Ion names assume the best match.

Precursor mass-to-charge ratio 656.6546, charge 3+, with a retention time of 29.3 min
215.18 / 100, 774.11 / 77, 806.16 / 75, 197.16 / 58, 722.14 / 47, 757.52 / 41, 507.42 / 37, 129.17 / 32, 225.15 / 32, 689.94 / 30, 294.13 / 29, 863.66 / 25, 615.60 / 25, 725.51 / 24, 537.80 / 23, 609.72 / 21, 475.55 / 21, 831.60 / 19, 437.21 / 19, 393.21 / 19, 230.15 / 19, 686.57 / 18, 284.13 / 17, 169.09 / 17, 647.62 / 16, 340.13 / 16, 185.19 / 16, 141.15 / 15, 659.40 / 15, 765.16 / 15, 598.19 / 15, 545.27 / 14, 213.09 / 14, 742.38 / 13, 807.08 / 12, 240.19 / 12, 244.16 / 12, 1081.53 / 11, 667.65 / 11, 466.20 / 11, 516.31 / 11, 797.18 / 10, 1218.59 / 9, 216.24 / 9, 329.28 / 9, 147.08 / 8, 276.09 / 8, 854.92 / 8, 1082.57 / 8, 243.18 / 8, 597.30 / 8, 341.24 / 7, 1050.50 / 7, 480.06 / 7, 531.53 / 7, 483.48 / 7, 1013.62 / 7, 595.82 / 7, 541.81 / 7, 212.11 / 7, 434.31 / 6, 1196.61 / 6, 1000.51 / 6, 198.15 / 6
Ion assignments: y1 (147.08), y2 (294.13), y3 (393.21), y3 2+ (197.16), y5 (659.40), y8 (1013.62), y8 2+ (507.42), y11 2+ (686.57), y12 2+ (722.14), y13 2+ (757.52), y14 2+ (806.16), y14 3+ (537.80), y15 2+ (863.66), b2 (243.18), b6 (597.30), y1-H2O (129.17), y2-H2O (276.09), b2-H2O (225.15), b3-H2O (340.13), b4-H2O (437.21), a2 (215.18)
Proposed sequence: EIDPAANEDVRVEHVM(ox)K
Confidence in the match: 0.99
Close rivals: none
Formula: C82H134N24O30S; Precursor mass error: +0.1 ppm; Matched intensity: 51%; Bonds covered: 10 of 16; Residues the ladder does not order: E1-I2, N7-D9, V10-V12, E13-H14

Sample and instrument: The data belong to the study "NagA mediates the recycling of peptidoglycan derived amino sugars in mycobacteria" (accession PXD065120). Taxonomy: Mycolicibacterium smegmatis. The sample: material: whole cells; medium: Middlebrook 7H9; time: mid-exponential phase (OD600 0.8); genotype: wild type. The protease here was trypsin. The experiment used Orbitrap Fusion as its mass spectrometer. MS2 resolution: low (0.5 m/z tolerance).